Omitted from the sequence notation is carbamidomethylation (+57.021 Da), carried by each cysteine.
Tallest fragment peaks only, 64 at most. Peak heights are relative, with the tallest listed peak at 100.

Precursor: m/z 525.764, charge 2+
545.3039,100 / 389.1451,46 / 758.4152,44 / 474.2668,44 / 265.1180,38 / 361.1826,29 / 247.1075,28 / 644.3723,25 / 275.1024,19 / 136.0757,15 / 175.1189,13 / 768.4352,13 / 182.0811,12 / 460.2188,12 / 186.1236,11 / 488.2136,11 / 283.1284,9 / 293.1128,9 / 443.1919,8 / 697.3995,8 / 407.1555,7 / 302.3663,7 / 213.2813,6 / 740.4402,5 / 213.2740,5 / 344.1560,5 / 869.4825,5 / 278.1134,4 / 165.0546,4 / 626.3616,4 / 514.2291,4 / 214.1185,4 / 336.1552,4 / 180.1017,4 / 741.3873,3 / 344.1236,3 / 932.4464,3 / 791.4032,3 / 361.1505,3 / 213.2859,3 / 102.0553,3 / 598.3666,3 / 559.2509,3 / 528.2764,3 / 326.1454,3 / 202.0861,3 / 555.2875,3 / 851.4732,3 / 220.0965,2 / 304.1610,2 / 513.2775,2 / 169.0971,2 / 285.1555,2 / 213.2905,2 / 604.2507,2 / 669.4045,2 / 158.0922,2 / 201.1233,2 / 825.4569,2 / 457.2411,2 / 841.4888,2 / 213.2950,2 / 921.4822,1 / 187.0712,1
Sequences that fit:
1) EYNVALGER (near certain, 99%)
Mods: none | Share of listed intensity explained: 71% | Bond coverage: 8 of 8 | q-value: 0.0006 | Protein match: Peptidoglycan-associated lipoprotein (pal, P26493) | Species: Legionella pneumophila | Neutral mass: 1049.513 Da | Order not fixed by the main ion series: none
Ions assigned: y_1 175.1189, y_2 304.1610, y_3 361.1826, y_4 474.2668, y_5 545.3039, y_6 644.3723, y_7 758.4152, y_8 921.4822, b_2 293.1128, b_3 407.1555, y_1-17 158.0922, y_3-17 344.1560, y_4-17 457.2411, y_5-17 528.2764, y_6-18 626.3616, y_7-17 741.3873, b_2-18 275.1024, b_3-18 389.1451, b_4-18 488.2136, b_5-18 559.2509, a_1 102.0553, a_2 265.1180, internal NV-28 186.1236, internal GE 187.0712, internal NV 214.1185, internal YN 278.1134, internal NVA 285.1555, Imm-Y 136.0757

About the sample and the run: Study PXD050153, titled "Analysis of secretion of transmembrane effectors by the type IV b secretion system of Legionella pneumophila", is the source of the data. This one is from Legionella pneumophila. enzyme=trypsin. Instrument = Q Exactive; fragmentation = HCD.